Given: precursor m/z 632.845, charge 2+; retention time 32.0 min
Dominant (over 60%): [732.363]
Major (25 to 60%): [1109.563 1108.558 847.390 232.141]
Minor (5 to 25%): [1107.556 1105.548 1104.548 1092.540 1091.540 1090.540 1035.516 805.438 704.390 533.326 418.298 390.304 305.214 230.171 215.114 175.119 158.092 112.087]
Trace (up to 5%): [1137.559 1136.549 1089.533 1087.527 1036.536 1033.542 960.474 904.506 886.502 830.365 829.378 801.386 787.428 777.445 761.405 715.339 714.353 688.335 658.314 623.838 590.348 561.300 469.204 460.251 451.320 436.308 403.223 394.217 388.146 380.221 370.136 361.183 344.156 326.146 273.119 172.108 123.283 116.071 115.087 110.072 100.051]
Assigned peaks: 112.087 = imm. R-NH3; 158.092 = y1-NH3; 175.119 = y1; 215.114 = y2-NH3; 232.141 = y2; 273.119 = int(GNT); 305.214 = whole tag; 344.156 = y3-NH3; 361.183 = y3; 388.146 = int(N(+0.98)GNT); 390.304 = a1; 418.298 = b1; 460.251 = y4; 533.326 = b2; 561.300 = y5; 590.348 = b3; 623.838 = parent-H2O^2+; 658.314 = y6-NH3; 704.390 = b4; 714.353 = y7-H2O; 715.339 = y7-NH3; 732.363 = y7; 777.445 = a5; 787.428 = b5-H2O; 805.438 = b5; 829.378 = y8-H2O; 830.365 = y8-NH3; 847.390 = y8; 886.502 = b6-H2O; 904.506 = b6; 1033.542 = b7
Ranked matches:
1. (+304.21)-LN(+0.98)GNTVEGR [99%]
Monoisotopic mass: 1263.6744 Da

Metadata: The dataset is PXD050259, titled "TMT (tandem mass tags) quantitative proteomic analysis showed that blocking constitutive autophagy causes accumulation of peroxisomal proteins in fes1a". Material from Arabidopsis thaliana was analysed. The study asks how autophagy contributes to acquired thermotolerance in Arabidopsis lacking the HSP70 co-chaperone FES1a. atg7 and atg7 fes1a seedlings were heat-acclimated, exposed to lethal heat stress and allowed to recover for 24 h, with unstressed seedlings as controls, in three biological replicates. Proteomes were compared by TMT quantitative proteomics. Sample conditions: material: seedlings; medium: MS solid medium. The digesting enzyme was trypsin. Mass spectrometer Q Exactive HF, fragmentation HCD.